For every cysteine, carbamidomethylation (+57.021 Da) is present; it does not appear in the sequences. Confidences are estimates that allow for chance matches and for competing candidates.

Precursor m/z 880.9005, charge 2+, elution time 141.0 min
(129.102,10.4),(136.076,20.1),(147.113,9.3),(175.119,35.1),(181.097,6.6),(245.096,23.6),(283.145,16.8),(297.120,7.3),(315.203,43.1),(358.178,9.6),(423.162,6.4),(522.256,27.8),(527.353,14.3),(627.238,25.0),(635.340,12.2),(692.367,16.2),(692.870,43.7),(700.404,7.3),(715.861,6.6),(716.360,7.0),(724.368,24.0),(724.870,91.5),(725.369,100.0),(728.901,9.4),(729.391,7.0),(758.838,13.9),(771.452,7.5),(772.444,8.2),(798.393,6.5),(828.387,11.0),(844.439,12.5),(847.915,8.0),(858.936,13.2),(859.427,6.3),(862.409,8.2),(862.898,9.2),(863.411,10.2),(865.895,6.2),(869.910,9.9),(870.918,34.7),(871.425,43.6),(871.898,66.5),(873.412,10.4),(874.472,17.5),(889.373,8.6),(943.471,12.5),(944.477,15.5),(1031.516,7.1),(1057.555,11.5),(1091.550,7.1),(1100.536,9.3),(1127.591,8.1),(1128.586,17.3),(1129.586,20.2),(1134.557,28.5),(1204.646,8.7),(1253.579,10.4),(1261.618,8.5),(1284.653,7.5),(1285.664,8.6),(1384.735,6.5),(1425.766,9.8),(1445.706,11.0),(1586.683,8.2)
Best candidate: unknown

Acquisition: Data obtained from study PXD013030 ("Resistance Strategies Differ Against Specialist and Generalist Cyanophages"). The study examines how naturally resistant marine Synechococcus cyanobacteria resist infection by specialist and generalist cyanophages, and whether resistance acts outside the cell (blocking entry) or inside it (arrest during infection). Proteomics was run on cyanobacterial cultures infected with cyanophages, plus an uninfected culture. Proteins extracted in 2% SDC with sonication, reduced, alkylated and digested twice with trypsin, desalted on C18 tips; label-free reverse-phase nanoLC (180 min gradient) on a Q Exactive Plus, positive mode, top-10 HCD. Proteins were subjected to digestion with trypsin. Fragmentation type: HCD.